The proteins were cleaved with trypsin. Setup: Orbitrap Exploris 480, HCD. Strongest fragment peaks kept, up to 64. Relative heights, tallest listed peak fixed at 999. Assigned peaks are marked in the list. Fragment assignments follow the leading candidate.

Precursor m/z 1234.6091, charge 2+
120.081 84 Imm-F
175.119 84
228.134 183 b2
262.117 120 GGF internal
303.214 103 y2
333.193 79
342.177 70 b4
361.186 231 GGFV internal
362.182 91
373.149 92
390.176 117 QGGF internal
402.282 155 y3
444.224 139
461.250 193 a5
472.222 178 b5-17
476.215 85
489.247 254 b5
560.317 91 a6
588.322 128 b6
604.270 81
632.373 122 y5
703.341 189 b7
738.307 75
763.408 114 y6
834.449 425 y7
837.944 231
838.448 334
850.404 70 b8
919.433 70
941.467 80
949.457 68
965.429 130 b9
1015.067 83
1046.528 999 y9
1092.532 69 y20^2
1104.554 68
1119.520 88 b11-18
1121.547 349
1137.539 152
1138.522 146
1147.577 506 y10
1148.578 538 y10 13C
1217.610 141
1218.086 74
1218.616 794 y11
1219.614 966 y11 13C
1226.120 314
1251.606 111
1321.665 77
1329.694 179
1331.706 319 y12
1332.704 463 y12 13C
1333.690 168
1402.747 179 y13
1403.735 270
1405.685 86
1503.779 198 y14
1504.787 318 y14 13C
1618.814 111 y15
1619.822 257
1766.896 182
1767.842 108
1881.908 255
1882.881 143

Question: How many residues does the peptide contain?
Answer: Residue count: 23.

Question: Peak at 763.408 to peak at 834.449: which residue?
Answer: Peak-to-peak difference 71.041; matches alanine (A), residue mass 71.037.

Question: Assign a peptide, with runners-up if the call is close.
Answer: VQGGFVDFDTAIATPDAMTEVRK
Conf.: 0.99